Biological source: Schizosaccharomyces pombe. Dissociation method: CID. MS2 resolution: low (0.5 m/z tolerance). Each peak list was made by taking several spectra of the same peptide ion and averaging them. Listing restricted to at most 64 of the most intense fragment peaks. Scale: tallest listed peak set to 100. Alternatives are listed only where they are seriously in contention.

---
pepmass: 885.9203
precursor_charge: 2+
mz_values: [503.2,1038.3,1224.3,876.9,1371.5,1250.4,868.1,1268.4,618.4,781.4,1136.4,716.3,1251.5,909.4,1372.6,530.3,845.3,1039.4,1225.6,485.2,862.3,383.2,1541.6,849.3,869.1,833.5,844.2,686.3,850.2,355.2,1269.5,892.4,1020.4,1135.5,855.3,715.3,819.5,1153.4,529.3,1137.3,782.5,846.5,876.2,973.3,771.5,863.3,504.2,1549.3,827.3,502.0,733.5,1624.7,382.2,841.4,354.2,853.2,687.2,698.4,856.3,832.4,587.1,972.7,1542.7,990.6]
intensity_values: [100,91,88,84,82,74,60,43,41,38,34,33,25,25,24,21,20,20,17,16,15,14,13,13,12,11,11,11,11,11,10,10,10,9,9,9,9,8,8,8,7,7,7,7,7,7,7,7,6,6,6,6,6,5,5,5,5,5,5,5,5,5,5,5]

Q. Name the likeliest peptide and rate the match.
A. QTGIFWEQYDPTTGK (99%)

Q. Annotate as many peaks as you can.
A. y5 = 503.2, y6 = 618.4, y7 = 781.4, y8 = 909.4, y9 = 1038.3, y10 = 1224.3, y11 = 1371.5, y11++ = 686.3, y13 = 1541.6, y13++ = 771.5, b7 = 862.3, b8 = 990.6, b9 = 1153.4, b10 = 1268.4, y5-H2O = 485.2, y8-NH3 = 892.4, y9-H2O = 1020.4, b4-H2O = 382.2, b4-NH3 = 383.2, b5-H2O = 529.3, b5-NH3 = 530.3, b6-H2O = 715.3, b6-NH3 = 716.3, b7-H2O = 844.2, b7-NH3 = 845.3, b8-NH3 = 973.3, b9-H2O = 1135.5, b9-NH3 = 1136.4, b10-H2O = 1250.4, precursor-H2O++ = 876.9, y5 isotope = 504.2, y7 isotope = 782.5, b7 isotope = 863.3, y9 isotope = 1039.4, b9-NH3 isotope = 1137.3, b10 isotope = 1269.5, y11 isotope = 1372.6, y13 isotope = 1542.7

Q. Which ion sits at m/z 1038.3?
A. That peak, m/z 1038.3, is y9: the last 9 residues (EQYDPTTGK), charge 1+.

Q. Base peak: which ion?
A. m/z: 503.2 | Ion: y5 | Description: the last 5 residues (PTTGK), charge 1+

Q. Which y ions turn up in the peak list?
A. y5, y6, y7, y8, y9, y10, y11 and y13.